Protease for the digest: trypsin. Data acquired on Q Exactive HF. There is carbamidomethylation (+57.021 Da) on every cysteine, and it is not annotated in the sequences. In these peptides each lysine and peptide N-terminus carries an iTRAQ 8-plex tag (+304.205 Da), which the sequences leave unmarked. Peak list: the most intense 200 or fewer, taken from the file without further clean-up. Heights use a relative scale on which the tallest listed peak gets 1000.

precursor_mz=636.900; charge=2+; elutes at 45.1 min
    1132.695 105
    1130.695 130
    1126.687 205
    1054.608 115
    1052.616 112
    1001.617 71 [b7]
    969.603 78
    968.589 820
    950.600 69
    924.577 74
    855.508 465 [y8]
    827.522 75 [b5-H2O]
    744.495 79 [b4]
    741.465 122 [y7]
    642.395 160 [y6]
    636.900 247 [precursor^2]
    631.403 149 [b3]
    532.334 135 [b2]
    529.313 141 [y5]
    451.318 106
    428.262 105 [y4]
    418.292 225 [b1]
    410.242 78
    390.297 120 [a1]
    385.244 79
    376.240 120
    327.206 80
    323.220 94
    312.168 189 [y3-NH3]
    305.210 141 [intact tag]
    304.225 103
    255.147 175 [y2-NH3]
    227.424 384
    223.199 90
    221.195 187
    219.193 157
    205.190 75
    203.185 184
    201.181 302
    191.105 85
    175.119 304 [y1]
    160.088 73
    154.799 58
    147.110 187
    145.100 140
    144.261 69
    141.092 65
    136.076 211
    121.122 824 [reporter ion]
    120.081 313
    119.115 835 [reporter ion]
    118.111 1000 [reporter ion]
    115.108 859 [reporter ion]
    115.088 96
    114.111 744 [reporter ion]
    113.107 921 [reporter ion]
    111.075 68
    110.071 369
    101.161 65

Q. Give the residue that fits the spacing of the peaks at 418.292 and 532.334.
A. That is a gap of 114.042, so it matches asparagine (N) (residue mass 114.043).

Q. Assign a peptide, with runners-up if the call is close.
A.
1. LNVLTVGPR (0.99)